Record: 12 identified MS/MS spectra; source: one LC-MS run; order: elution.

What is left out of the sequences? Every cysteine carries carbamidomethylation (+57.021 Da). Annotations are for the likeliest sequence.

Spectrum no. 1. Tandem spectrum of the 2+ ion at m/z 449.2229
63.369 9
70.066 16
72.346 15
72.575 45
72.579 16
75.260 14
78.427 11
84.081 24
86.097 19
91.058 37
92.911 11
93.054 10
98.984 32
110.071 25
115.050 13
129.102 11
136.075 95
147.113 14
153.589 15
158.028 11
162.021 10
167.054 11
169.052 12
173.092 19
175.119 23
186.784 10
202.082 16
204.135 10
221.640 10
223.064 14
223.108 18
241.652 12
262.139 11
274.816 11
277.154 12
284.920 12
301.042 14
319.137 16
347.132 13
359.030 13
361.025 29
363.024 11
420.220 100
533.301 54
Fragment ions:
175.119: y1 +R
420.220: y4 +GTS
533.301: y5 +L
115.050: b2 +GG
202.082: b3 +S
347.132: b4-H2O
86.097: imm(L/I)
136.075: imm(Y)
Match: GGSYLGTSR - confident, 99%
Error: -4.4 ppm
Backbone bonds with an ion: 5 of 8
Precursor neutral mass: 896.431 Da

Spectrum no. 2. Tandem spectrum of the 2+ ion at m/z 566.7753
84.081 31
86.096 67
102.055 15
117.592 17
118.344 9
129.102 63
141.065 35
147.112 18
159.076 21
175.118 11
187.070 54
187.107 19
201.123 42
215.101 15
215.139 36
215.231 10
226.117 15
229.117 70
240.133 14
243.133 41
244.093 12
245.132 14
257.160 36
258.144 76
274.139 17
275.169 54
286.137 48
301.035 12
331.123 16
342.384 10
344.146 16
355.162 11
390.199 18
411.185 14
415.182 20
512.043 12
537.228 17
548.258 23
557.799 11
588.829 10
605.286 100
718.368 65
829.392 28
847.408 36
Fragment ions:
147.112: y1 +K
275.169: y2 +Q
390.199: y3 +D
548.258: y5 +GT
605.286: y6 +G
718.368: y7 +L
847.408: y8 +E
187.070: b2 +AD
286.137: b3 +V
415.182: b4 +E
129.102: y1-H2O
257.160: y2-H2O
829.392: y8-H2O
159.076: a2
258.144: a3
187.107: DV-CO internal
201.123: VE-CO internal
215.101: DV internal
215.139: EL-CO internal
229.117: VE internal
243.133: EL internal
244.093: DQ internal
331.123: GGTD internal
344.146: DVE internal
84.081: imm(K-NH3)
86.096: imm(L/I)
102.055: imm(E)
Match: ADVELGGTDQK - confident, 99%
Error: -4.2 ppm
Backbone bonds with an ion: 8 of 10
Precursor neutral mass: 1131.536 Da

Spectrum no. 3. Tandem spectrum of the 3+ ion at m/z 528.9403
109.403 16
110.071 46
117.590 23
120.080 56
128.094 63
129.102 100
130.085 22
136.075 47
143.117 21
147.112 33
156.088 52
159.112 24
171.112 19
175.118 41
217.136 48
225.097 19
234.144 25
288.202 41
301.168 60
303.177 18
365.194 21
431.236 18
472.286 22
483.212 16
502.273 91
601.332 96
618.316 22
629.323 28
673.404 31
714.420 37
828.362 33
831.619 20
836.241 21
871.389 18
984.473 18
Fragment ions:
175.118: y1 +R
303.177: y3 +AG
431.236: y4 +Q
502.273: y5 +A
601.332: y6 +V
714.420: y7 +I
871.389: b7
984.473: b8 +I
110.071: imm(H)
120.080: imm(F)
Match: FHEKEAEIVAQAGR - probable, 90%
Error: -4.1 ppm
Backbone bonds with an ion: 6 of 13
Precursor neutral mass: 1583.799 Da

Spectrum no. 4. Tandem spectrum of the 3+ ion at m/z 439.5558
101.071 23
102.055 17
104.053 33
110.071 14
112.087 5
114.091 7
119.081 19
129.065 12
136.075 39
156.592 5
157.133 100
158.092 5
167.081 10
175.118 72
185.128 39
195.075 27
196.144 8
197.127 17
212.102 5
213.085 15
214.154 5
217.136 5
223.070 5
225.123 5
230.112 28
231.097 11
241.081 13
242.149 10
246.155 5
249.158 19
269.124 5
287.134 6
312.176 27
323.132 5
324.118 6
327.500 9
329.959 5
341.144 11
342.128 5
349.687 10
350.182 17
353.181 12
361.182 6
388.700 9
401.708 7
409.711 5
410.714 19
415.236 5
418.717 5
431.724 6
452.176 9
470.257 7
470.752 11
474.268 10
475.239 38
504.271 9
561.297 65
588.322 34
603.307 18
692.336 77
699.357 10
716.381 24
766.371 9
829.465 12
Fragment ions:
175.118: y1 +R
312.176: y2 +H
156.592: y2++
475.239: y3 +Y
588.322: y4 +L
716.381: y5 +Q
829.465: y6 +I
415.236: y6++
158.092: y1-NH3
699.357: y5-NH3
350.182: y5-NH3++
470.752: y7-NH3++
241.081: b2-H2O
342.128: b3-H2O
102.055: a1
231.097: a2
101.071: imm(Q)
110.071: imm(H)
112.087: imm(R-NH3)
136.075: imm(Y)
Match: EETQIQLYHR - confident, 99%
Error: -4.9 ppm
Backbone bonds with an ion: 6 of 9
Precursor neutral mass: 1315.646 Da

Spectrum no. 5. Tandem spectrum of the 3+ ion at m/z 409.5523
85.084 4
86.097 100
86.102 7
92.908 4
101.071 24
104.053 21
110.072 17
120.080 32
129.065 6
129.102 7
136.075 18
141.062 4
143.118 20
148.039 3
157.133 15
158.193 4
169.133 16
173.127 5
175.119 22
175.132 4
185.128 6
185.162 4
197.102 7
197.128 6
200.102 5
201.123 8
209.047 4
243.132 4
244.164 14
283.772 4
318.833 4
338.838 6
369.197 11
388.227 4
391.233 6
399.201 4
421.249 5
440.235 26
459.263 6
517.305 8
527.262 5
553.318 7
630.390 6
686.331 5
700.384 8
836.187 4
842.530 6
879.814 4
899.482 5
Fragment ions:
175.119: y1 +R
369.197: y3 +GH
440.235: y4 +A
553.318: y5 +L
700.384: y6 +F
899.482: y8 +AQ
399.201: b4
527.262: b5 +Q
129.065: AG internal
157.133: LA-CO internal
169.133: PV-CO internal
185.128: LA internal
197.128: PV internal
200.102: AQ internal
86.097: imm(L/I)
101.071: imm(Q)
104.053: imm(M)
110.072: imm(H)
120.080: imm(F)
Match: MPVAQFLAGHR - confident, 99%
Error: -3.2 ppm
Backbone bonds with an ion: 7 of 10
Precursor neutral mass: 1225.635 Da

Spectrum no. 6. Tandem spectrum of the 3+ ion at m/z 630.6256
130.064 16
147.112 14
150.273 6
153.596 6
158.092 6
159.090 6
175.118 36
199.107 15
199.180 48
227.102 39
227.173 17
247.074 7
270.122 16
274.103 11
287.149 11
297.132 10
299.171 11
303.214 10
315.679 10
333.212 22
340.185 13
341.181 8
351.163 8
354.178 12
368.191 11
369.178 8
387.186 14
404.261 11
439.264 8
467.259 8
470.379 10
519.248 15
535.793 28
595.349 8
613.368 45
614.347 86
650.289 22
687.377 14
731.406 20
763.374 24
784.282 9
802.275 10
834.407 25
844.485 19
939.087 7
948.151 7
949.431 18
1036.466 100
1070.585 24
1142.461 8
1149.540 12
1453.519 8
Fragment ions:
175.118: y1 +R
303.214: y2 +K
404.261: y3 +T
315.679: y5++ +PE
731.406: y6 +T
844.485: y7 +L
1070.585: y9 +PE
535.793: y9++
158.092: y1-NH3
297.132: b2-H2O
802.275: b7-H2O
287.149: a2
340.185: PEL internal
159.090: imm(W)
Match: QWMDDGSPELTPETKR - probable, 90%
Error: -4.0 ppm
Backbone bonds with an ion: 7 of 15
Precursor neutral mass: 1888.855 Da

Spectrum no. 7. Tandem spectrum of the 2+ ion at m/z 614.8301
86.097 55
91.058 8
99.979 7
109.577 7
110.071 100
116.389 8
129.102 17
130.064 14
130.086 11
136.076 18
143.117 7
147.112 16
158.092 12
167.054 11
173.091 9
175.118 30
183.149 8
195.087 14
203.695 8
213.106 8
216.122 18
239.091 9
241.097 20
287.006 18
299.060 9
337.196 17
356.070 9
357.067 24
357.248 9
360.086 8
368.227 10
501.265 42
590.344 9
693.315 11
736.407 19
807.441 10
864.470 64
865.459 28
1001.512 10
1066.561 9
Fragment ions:
175.118: y1 +R
736.407: y6
807.441: y7 +A
864.470: y8 +G
1001.512: y9 +H
501.265: y9++
158.092: y1-NH3
368.227: y3-NH3
195.087: HG internal
86.097: imm(L/I)
110.071: imm(H)
Match: GGLHGAFGFPIR - probable, 90%
Error: -4.6 ppm
Backbone bonds with an ion: 5 of 11
Precursor neutral mass: 1227.646 Da

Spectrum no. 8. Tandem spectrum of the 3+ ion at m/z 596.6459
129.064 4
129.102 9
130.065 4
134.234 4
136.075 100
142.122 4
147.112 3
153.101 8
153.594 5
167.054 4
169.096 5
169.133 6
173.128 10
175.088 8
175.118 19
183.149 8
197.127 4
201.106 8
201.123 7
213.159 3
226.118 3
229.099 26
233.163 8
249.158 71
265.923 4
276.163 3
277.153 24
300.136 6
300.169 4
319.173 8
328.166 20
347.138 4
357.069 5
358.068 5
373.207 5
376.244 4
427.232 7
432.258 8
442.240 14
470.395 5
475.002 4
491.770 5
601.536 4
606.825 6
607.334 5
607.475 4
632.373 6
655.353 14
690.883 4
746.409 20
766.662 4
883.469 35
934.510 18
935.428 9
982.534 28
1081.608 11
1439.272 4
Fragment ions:
175.118: y1 +R
276.163: y2 +T
432.258: y4 +VG
632.373: y6 +SI
746.409: y7 +N
883.469: y8 +H
442.240: y8++
982.534: y9 +V
491.770: y9++
1081.608: y10 +V
606.825: y11++ +M
655.353: y12++ +P
690.883: y13++ +A
277.153: b2 +YL
249.158: a2
169.096: AP internal
173.128: SI-CO internal
201.106: PM-CO internal
201.123: SI internal
213.159: IV internal
229.099: PM internal
300.136: MAP internal
328.166: PMV internal
427.232: PMVV internal
136.075: imm(Y)
Match: YLMAPMVVHNSIVGTR - confident, 99%
Error: -3.6 ppm
Backbone bonds with an ion: 12 of 15
Precursor neutral mass: 1786.916 Da

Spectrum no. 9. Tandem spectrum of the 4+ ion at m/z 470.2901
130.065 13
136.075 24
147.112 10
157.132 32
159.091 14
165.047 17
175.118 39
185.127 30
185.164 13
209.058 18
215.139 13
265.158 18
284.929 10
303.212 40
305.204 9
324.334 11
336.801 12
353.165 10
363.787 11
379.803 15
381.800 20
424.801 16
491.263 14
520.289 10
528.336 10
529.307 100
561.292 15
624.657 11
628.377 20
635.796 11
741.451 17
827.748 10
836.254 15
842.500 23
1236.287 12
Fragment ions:
175.118: y1 +R
303.212: y2 +K
529.307: y4 +PE
265.158: y4++
628.377: y5 +V
741.451: y6 +L
842.500: y7 +T
185.127: b2 +LA
157.132: a2
215.139: TL internal
Match: LALSVKPDLVTLVPEKR - probable, 90%
Error: -2.0 ppm
Backbone bonds with an ion: 7 of 16
Precursor neutral mass: 1877.131 Da

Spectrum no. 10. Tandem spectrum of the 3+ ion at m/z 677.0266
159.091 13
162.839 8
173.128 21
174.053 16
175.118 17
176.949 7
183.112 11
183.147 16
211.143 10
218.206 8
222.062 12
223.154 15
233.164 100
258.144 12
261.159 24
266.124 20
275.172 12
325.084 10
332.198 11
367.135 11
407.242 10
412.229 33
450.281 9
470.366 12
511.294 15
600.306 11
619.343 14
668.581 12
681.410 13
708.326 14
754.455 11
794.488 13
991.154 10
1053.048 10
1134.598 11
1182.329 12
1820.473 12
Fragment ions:
275.172: y2 +QK
412.229: y3 +H
511.294: y4 +V
681.410: y6 +GL
794.488: y7 +L
261.159: b2 +FI
332.198: b3 +A
258.144: y2-NH3
233.164: a2
266.124: HQ internal
407.242: GLVH internal
Match: FIAMYGHNTSLLGLVHQK - probable, 90%
Error: -1.7 ppm
Backbone bonds with an ion: 7 of 17
Precursor neutral mass: 2028.058 Da

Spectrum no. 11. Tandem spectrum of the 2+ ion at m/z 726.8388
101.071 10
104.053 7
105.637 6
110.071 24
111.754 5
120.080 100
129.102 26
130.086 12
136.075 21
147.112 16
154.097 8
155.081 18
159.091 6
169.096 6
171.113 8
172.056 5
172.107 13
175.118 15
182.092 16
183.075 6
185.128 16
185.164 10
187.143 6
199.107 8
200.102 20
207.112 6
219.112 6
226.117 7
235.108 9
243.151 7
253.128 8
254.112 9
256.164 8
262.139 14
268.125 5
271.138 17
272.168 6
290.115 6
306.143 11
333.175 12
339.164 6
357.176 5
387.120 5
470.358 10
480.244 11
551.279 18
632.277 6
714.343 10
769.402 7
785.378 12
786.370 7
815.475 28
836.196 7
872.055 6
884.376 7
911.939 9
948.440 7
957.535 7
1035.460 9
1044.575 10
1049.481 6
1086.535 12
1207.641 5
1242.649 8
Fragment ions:
147.112: y1 +K
262.139: y2 +D
333.175: y3 +A
480.244: y4 +F
551.279: y5 +A
714.343: y6 +Y
785.378: y7 +A
948.440: y8 +Y
200.102: b2 +QA
271.138: b3 +A
129.102: y1-H2O
130.086: y1-NH3
182.092: b2-H2O
183.075: b2-NH3
253.128: b3-H2O
254.112: b3-NH3
101.071: a1
172.107: a2
207.112: FS-CO internal
219.112: AF internal
235.108: FS internal
306.143: AFS internal
120.080: imm(F)
136.075: imm(Y)
Match: QAAFSYAYAFADK - confident, 99%
Error: -6.2 ppm
Backbone bonds with an ion: 10 of 12
Precursor neutral mass: 1451.663 Da

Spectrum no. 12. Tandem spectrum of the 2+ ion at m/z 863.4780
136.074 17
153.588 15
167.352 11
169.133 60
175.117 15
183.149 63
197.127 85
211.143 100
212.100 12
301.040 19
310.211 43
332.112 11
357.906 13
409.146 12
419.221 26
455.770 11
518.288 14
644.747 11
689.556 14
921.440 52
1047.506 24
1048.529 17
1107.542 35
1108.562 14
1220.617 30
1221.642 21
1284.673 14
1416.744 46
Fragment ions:
419.221: y5
518.288: y6 +V
921.440: y10
1107.542: y12 +SV
1220.617: y13 +I
1416.744: y15 +PV
211.143: b2 +LP
310.211: b3 +V
183.149: a2
169.133: PV-CO internal
197.127: PV internal
Match: LPVPVISVGNMTVGGTGK - probable, 90%
Error: -4.7 ppm
Backbone bonds with an ion: 7 of 17
Precursor neutral mass: 1724.941 Da

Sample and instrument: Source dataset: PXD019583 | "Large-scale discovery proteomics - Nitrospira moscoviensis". The sample under study is from Nitrospira moscoviensis. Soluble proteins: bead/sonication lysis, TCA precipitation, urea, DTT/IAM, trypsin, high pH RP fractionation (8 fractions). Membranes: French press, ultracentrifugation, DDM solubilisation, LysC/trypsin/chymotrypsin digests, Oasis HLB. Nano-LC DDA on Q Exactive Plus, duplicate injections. Experimental condition: run type: fraction series; strain: M-1; genome: NZ_CP011801.1; material: cells; medium: NOB mineral salts medium with nitrite; setting: membrane bioreactor, steady state; extract: soluble protein fraction, high pH reversed-phase fractionated; fraction: high pH fraction 8. The peptides come from proteins digested with trypsin.